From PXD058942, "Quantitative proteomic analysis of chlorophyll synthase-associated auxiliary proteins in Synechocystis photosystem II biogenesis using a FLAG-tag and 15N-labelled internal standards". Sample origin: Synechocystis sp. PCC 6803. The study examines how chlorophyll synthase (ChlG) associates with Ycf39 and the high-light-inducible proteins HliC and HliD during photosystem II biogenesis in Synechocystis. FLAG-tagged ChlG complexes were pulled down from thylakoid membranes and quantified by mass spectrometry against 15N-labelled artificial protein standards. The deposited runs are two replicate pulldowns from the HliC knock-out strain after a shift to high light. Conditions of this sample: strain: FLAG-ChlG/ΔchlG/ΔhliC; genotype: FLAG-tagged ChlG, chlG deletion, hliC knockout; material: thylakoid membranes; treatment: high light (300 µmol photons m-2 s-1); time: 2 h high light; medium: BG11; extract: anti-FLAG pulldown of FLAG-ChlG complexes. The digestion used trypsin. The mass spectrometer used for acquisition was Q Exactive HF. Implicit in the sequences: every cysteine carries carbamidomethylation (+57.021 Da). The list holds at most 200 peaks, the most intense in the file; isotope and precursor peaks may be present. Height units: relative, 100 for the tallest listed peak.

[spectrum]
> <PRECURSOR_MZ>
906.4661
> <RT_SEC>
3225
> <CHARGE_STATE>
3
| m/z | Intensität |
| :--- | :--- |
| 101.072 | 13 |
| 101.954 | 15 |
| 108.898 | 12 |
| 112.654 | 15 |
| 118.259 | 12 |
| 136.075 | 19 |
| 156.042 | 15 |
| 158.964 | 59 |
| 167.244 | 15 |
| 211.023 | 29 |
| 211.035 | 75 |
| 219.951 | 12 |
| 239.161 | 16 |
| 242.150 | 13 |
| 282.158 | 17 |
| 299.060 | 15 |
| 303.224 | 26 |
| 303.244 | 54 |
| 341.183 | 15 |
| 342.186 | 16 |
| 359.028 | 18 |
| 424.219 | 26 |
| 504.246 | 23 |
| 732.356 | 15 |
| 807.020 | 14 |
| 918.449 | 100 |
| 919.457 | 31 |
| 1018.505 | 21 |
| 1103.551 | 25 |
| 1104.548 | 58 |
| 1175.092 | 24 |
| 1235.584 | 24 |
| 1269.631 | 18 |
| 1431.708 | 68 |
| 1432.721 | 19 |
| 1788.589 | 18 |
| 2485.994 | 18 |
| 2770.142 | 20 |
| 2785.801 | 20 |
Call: QIQAAGLTPDKYPVMSVSVAEEEVR
Estimated probability: 0.90
Share of listed intensity explained: 48% | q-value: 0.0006 | Order not fixed by the main ion series: Q1-I2, Q3-A5, G6-L7, T8-Y12, P13-V14, S16-V17, S18-V19, A20-R25
Peak assignments:
732.356: y6
918.449: y8
1104.548: y10
1235.584: y11
1431.708: y13
1018.505: y18^2
1103.551: y20^2
242.150: b2
424.219: b4-NH3
1269.631: b12-NH3
101.072: a1
341.183: PDK internal
504.246: PDKY internal
136.075: Y immonium
919.457: y8+i
1432.721: y13+i